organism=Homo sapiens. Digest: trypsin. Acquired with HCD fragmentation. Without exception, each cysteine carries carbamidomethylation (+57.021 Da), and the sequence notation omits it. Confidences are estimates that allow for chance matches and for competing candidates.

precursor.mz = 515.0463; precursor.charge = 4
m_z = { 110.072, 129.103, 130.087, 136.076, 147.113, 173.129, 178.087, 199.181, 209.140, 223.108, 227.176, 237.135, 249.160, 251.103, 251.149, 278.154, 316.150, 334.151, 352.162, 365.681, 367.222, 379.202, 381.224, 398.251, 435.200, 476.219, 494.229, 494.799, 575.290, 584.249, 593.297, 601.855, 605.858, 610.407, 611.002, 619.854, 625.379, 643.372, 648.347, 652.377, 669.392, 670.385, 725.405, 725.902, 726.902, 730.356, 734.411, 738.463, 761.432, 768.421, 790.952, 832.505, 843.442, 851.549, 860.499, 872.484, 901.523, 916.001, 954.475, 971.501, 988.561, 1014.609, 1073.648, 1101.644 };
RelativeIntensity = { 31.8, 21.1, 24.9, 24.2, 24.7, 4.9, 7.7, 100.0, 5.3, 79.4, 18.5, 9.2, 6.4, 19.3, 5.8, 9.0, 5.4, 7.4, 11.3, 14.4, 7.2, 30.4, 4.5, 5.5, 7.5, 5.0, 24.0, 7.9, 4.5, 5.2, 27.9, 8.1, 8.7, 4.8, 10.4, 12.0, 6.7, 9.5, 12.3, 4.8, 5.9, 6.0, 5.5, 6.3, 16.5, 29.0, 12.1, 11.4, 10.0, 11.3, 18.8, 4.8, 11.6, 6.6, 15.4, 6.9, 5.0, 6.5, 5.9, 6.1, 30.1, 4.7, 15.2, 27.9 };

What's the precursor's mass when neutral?
M = (m/z − 1.00728) × 4 = 2056.156 Da.

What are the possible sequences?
{"LLSYIQRLVQIHVDTMK": "99%"}

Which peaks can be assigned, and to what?
147.11,y1
278.15,y2
379.20,y3
494.23,y4
593.30,y5
730.36,y6
365.68,y6(2+)
843.44,y7
971.50,y8
670.39,y11(2+)
734.41,y12(2+)
790.95,y13(2+)
872.48,y14(2+)
916.00,y15(2+)
611.00,y15(3+)
227.18,b2
129.10,y1-H2O
130.09,y1-NH3
476.22,y4-H2O
575.29,y5-H2O
954.48,y8-NH3
725.41,y12-H2O(2+)
725.90,y12-NH3(2+)
199.18,a2
209.14,internal HV-CO
223.11,internal SY-CO
237.14,internal HV
251.10,internal SY
251.15,internal IH
316.15,internal VDT
352.16,internal HVD
398.25,internal IQR
110.07,immonium H
136.08,immonium Y

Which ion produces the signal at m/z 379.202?
At m/z 379.202: y3, corresponding to the last 3 residues (TMK), charge 1+.

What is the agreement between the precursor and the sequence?
The calculated m/z comes out at 515.0449, for an error of +2.8 ppm.